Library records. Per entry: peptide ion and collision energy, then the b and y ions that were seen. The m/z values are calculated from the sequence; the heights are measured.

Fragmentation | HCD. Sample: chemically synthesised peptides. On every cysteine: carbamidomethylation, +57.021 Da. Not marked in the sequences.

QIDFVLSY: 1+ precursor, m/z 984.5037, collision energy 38
182.081 / 0.127 y1,
242.150 / 0.524 b2,
269.113 / 0.222 y2,
357.177 / 1.000 b3,
504.245 / 0.286 b4,
603.314 / 0.048 b5

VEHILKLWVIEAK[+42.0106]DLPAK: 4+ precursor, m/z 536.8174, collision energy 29
147.113 / 0.210 y1,
158.105 / 0.020 y3 2+,
218.150 / 0.100 y2,
229.118 / 0.090 b2,
315.203 / 1.000 y3,
357.213 / 0.120 y6 2+,
366.177 / 0.140 b3,
392.732 / 0.120 y7 2+,
428.287 / 0.270 y4,
479.261 / 0.120 b4,
510.305 / 0.080 b8 2+,
543.314 / 0.820 y5,
559.840 / 0.210 b9 2+,
592.345 / 0.140 b5,
616.382 / 0.150 b10 2+,
639.384 / 0.020 y16 3+,
680.903 / 0.190 b11 2+,
713.419 / 0.150 y6,
716.422 / 0.380 b12 2+,
784.456 / 0.100 y7,
833.524 / 0.040 b7,
858.988 / 0.080 b14 2+,
913.499 / 0.040 y8,
1019.604 / 0.100 b8,
1118.672 / 0.140 b9,
1231.756 / 0.080 b10

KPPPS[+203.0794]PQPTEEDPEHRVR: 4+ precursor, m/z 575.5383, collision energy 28
175.119 / 0.050 y1,
226.155 / 0.170 b2,
284.177 / 0.080 y4 2+,
397.225 / 1.000 y6 2+,
454.738 / 0.100 y7 2+,
455.557 / 0.110 y11 3+,
519.260 / 0.050 y8 2+,
530.594 / 0.020 y13 3+,
567.295 / 0.060 b9 2+,
583.781 / 0.070 y9 2+,
634.305 / 0.060 y10 2+,
682.831 / 0.650 y11 2+,
696.338 / 0.130 b11 2+,
793.443 / 0.080 y6,
795.387 / 0.080 y13 2+

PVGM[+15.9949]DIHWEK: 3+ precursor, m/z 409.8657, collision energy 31
147.113 / 0.550 y1,
197.128 / 0.410 b2,
254.150 / 0.140 b3,
276.155 / 0.240 y2,
300.150 / 0.520 y4 2+,
356.692 / 0.400 y5 2+,
383.681 / 0.080 b7 2+,
401.185 / 0.090 b4,
414.206 / 0.150 y6 2+,
462.235 / 1.000 y3,
487.724 / 0.140 y7 2+,
516.234 / 0.680 y8 2+,
565.769 / 0.120 y9 2+,
599.294 / 1.000 y4,
629.296 / 0.040 b6,
712.378 / 0.270 y5,
766.355 / 0.120 b7,
827.405 / 0.610 y6,
974.440 / 0.040 y7,
1031.462 / 0.240 y8

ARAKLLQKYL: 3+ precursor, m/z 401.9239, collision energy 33
132.102 / 0.470 y1,
214.142 / 0.040 b4 2+,
228.146 / 0.230 b2,
270.684 / 0.350 b5 2+,
295.165 / 0.180 y2,
299.183 / 0.140 b3,
327.227 / 0.110 b6 2+,
391.256 / 0.050 b7 2+,
423.260 / 0.210 y3,
427.278 / 1.000 b4,
455.303 / 0.440 b8 2+,
536.835 / 0.170 b9 2+,
540.362 / 0.470 b5,
551.319 / 0.100 y4,
653.446 / 0.310 b6,
664.403 / 0.070 y5,
781.504 / 0.520 b7,
909.599 / 0.040 b8

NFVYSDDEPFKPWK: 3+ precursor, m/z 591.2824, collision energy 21
147.113 / 0.020 y1,
262.119 / 0.280 b2,
333.192 / 0.020 y2,
361.187 / 0.220 b3,
401.734 / 0.010 y6 2+,
430.245 / 0.040 y3,
523.769 / 0.030 y8 2+,
524.250 / 0.020 b4,
581.282 / 0.040 y9 2+,
624.798 / 0.200 y10 2+,
706.330 / 0.980 y11 2+,
755.864 / 1.000 y12 2+,
802.461 / 0.020 y6,
829.398 / 0.030 y13 2+

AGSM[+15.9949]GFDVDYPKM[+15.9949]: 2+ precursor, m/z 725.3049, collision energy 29
166.053 / 0.090 y1,
216.098 / 0.060 b3,
294.148 / 0.110 y2,
363.133 / 0.070 b4,
391.201 / 1.000 y3,
420.155 / 0.010 b5,
554.264 / 0.250 y4,
567.223 / 0.030 b6,
617.760 / 0.060 y10 2+,
661.276 / 0.070 y11 2+,
669.291 / 0.210 y5,
682.250 / 0.050 b7,
768.360 / 0.120 y6,
781.319 / 0.050 b8,
883.387 / 0.280 y7,
896.345 / 0.070 b9,
1030.455 / 0.100 y8,
1059.409 / 0.080 b10,
1087.476 / 0.320 y9,
1234.512 / 0.010 y10

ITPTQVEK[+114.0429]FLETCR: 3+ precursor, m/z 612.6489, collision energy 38
175.119 / 0.200 y1,
215.139 / 0.420 b2,
335.150 / 0.130 y2,
436.197 / 0.600 y3,
534.269 / 0.060 y7 2+,
565.240 / 1.000 y4,
598.790 / 0.010 y8 2+,
648.324 / 0.020 y9 2+,
678.324 / 0.960 y5,
751.398 / 0.020 b12 2+,
762.877 / 0.020 y11 2+,
811.404 / 0.090 y12 2+,
825.392 / 0.870 y6,
1067.530 / 0.340 y7,
1196.573 / 0.470 y8,
1295.641 / 0.320 y9,
1423.700 / 0.080 y10,
1524.748 / 0.060 y11

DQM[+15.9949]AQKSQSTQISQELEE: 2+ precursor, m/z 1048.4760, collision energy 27
148.060 / 0.090 y1,
244.093 / 0.340 b2,
277.103 / 0.320 y2,
390.187 / 0.410 y3,
391.128 / 0.570 b3,
462.165 / 0.380 b4,
510.724 / 0.020 b9 2+,
519.230 / 0.360 y4,
561.248 / 0.020 b10 2+,
590.224 / 0.470 b5,
625.278 / 0.380 b11 2+,
647.288 / 0.270 y5,
681.820 / 0.360 b12 2+,
718.319 / 0.140 b6,
725.336 / 0.130 b13 2+,
734.320 / 0.510 y6,
789.365 / 0.160 b14 2+,
805.351 / 0.210 b7,
847.404 / 0.170 y7,
853.416 / 0.030 y15 2+,
853.886 / 1.000 b15 2+,
910.428 / 0.220 b16 2+,
926.933 / 0.020 y16 2+,
933.409 / 0.400 b8,
974.949 / 0.120 b17 2+,
975.463 / 0.170 y8,
1020.441 / 0.180 b9,
1076.511 / 0.050 y9,
1121.489 / 0.170 b10,
1163.543 / 0.040 y10,
1249.548 / 0.290 b11,
1291.601 / 0.030 y11,
1362.632 / 0.720 b12,
1378.633 / 0.030 y12,
1449.664 / 0.180 b13,
1506.728 / 0.110 y13,
1577.722 / 0.130 b14,
1634.787 / 0.040 y14,
1705.824 / 0.050 y15,
1706.765 / 0.120 b15,
1819.849 / 0.020 b16

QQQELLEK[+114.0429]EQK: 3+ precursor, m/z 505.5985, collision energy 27
147.113 / 0.250 y1,
275.171 / 0.170 y2,
323.680 / 0.100 y4 2+,
388.201 / 0.160 y5 2+,
404.214 / 0.180 y3,
444.743 / 0.480 y6 2+,
501.285 / 0.160 y7 2+,
514.226 / 0.430 b4,
620.812 / 0.260 b9 2+,
627.310 / 0.610 b5,
629.836 / 0.130 y9 2+,
646.352 / 0.620 y4,
684.841 / 0.120 b10 2+,
775.394 / 1.000 y5,
888.479 / 0.400 y6

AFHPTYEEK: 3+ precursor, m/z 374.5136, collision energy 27
147.113 / 0.100 y1,
219.113 / 0.010 b2,
276.155 / 0.130 y2,
284.634 / 0.010 y4 2+,
356.172 / 0.150 b3,
383.685 / 0.100 y6 2+,
405.198 / 0.080 y3,
452.214 / 0.200 y7 2+,
453.224 / 0.010 b4,
525.748 / 0.120 y8 2+,
554.272 / 0.060 b5,
568.261 / 0.140 y4,
669.309 / 0.100 y5,
717.336 / 0.010 b6,
766.362 / 1.000 y6

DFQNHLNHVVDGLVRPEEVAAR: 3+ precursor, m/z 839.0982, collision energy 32
175.119 / 0.240 y1,
263.103 / 0.070 b2,
391.161 / 0.040 b3,
416.262 / 0.090 y4,
503.728 / 0.050 b8 2+,
505.204 / 0.040 b4,
545.304 / 0.060 y5,
553.262 / 0.040 b9 2+,
598.841 / 1.000 y11 2+,
642.263 / 0.190 b5,
656.354 / 0.060 y12 2+,
688.821 / 0.040 b12 2+,
705.889 / 0.180 y13 2+,
755.423 / 0.140 y14 2+,
771.400 / 0.200 y7,
823.952 / 0.240 y15 2+,
869.390 / 0.090 b7,
872.948 / 0.090 b15 2+,
880.974 / 0.510 y16 2+,
937.516 / 0.530 y17 2+,
1006.045 / 0.170 y18 2+,
1063.067 / 0.150 y19 2+,
1100.051 / 0.030 b19 2+,
1196.675 / 0.070 y11,
1204.586 / 0.050 b10,
1319.613 / 0.120 b11